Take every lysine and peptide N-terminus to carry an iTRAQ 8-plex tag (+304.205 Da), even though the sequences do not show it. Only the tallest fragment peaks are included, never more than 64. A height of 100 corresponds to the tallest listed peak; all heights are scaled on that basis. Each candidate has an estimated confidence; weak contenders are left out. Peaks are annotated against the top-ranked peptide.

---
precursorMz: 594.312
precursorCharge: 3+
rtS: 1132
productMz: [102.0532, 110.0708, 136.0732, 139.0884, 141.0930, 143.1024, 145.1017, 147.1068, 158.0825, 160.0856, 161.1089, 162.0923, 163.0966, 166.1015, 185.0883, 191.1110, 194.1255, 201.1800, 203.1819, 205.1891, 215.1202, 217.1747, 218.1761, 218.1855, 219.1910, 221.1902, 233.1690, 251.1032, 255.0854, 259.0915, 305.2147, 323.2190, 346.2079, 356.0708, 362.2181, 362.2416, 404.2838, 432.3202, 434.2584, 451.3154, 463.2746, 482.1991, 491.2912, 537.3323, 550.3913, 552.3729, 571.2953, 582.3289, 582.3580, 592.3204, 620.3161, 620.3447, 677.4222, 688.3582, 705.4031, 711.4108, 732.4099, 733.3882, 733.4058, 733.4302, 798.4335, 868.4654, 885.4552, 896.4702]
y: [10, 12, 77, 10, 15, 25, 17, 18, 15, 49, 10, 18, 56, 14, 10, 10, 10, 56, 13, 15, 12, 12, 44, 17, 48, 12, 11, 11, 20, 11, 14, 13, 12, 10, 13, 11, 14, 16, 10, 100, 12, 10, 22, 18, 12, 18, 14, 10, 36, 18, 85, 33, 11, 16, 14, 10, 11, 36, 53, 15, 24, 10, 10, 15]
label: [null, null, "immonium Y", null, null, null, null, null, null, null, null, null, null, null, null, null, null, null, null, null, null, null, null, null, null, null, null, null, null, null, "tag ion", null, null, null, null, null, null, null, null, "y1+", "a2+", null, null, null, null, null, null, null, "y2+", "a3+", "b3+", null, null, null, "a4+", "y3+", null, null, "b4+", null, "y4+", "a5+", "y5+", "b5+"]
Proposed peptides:
  GEELYSSEMK: 99%
Molecular formula: C63[13C]14H125N17[15N]2O26S | Bonds covered: 7 of 9 | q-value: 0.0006 | Protein match: DNA polymerase II large subunit (polC, A0A097QS26) | Taxon: Thermococcus eurythermalis | Neutral mass: 1779.914 Da | Order taken from the database: G1-E3

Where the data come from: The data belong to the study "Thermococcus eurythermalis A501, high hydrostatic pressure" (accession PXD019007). Sampled organism(s): Thermococcus eurythermalis. The sample: strain: A501; material: cells; medium: Thermococcales rich medium; genome: CP008887-CP008888. Protease for the digest: trypsin. Instrument used: TripleTOF 5600.